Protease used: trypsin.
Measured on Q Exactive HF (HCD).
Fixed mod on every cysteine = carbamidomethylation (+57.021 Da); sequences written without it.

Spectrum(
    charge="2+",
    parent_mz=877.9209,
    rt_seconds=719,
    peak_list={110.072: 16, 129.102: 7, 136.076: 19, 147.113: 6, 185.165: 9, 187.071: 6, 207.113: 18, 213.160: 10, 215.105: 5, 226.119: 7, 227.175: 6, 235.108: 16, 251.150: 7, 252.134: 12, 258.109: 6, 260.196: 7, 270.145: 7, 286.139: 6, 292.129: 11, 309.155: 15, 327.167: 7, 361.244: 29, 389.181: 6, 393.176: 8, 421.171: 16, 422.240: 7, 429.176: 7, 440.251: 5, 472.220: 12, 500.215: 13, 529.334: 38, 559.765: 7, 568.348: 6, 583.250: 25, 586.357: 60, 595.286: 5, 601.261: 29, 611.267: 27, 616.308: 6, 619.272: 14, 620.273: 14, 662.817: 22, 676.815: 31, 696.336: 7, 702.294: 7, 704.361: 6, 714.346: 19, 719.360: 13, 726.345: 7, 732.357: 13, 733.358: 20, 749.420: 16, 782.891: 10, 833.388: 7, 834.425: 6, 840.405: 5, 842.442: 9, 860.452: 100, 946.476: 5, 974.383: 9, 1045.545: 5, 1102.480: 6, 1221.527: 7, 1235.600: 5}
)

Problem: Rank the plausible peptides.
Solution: {"YAGEVSHDDKHIIVDG": "almost certain, 99%"}

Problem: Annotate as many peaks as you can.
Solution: 676.815 = b12++, 611.267 = b11-H2O++, 733.358 = b13++, 136.076 = imm Y, 207.113 = a2, 235.108 = b2, 110.072 = imm H, 421.171 = b4, 620.273 = b11++, 732.357 = y13++, 292.129 = b3, 782.891 = b14++, 974.383 = b9, 393.176 = a4, 1221.527 = b11-H2O, 286.139 = int(GEV), 1102.480 = b10, 258.109 = int(AGE), 1235.600 = y11, 840.405 = b15++